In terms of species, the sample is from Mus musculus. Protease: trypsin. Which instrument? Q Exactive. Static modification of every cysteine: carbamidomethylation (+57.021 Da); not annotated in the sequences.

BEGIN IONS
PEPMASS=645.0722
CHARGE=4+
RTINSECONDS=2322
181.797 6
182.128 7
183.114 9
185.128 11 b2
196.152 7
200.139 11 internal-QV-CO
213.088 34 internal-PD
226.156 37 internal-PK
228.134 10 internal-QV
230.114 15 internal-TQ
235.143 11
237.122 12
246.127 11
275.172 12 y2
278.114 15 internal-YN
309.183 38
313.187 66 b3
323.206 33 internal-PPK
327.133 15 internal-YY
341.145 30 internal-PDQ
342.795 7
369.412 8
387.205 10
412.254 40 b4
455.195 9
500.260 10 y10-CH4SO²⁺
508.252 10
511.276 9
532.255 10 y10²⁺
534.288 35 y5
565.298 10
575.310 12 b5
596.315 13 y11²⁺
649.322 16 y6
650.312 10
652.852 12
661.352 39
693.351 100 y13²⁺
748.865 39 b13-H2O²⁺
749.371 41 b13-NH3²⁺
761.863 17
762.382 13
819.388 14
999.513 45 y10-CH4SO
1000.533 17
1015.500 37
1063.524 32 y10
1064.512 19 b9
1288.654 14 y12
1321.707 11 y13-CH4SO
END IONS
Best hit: AIQVYYNPDQPPKPGM(ox)IDSATQK
How sure: 0.95
Mods: oxidation on M16
Formula: C114H177N29O37S
Theoretical neutral mass: 2576.2581 Da
Species: Mus musculus
Precursor neutral mass: 2576.260 Da
Order not fixed by the main ion series: A1-I2, Y6-D9, P14-I17, S19-T21, Q22-K23